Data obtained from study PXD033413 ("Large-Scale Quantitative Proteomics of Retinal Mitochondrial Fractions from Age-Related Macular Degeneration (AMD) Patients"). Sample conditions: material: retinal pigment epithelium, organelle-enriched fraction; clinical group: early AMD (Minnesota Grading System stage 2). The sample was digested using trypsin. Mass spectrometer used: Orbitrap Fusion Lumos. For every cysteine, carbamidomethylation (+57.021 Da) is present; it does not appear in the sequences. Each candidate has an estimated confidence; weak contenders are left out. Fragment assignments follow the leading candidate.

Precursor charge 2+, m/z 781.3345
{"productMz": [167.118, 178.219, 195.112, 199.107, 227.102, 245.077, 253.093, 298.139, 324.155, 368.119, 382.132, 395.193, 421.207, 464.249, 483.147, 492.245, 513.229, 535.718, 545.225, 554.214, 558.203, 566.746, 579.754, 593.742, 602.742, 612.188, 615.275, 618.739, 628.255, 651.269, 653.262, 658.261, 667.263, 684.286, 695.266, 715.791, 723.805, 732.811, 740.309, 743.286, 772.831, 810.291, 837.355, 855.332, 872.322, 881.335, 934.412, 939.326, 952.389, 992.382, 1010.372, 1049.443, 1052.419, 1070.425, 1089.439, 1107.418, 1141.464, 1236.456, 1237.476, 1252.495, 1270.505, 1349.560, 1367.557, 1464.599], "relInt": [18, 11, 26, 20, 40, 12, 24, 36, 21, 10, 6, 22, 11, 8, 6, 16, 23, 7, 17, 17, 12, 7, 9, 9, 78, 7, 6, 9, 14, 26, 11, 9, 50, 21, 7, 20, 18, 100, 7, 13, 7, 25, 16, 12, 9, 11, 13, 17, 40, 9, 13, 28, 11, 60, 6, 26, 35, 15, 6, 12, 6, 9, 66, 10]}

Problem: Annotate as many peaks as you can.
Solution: 513.229 = y4; 628.255 = y5; 743.286 = y6; 872.322 = y7; 1070.425 = y9; 535.718 = y9^2; 1141.464 = y10; 1270.505 = y11; 1367.557 = y12; 684.286 = y12^2; 1464.599 = y13; 732.811 = y13^2; 195.112 = b2; 421.207 = b4; 492.245 = b5; 934.412 = b9; 1049.443 = b10; 651.269 = b12^2; 715.791 = b13^2; 1052.419 = y9-18; 1252.495 = y11-18; 1349.560 = y12-18; 723.805 = y13-18^2; 167.118 = a2; 464.249 = a5; 772.831 = p-17^2; 199.107 = internal PT; 227.102 = internal PE; 245.077 = internal ED; 253.093 = internal DH; 298.139 = internal PEA; 324.155 = internal PPE; 368.119 = internal DDH; 382.132 = internal HDE; 395.193 = internal PPEA; 483.147 = internal DDHD; 558.203 = internal PTEDD; 695.266 = internal PTEDDH

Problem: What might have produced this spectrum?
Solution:
#1 PPPEAPTEDDHDEL 99%

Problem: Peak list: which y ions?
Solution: y4, y5, y6, y7, y9, y10, y11, y12 and y13.

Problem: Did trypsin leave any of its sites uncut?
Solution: It has none.

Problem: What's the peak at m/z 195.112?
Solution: m/z: 195.112 | Ion: b2 | Description: the first 2 residues (PP), charge 1+

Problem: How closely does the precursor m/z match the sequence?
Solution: The m/z calculates to 781.3363, so the error is -2.3 ppm.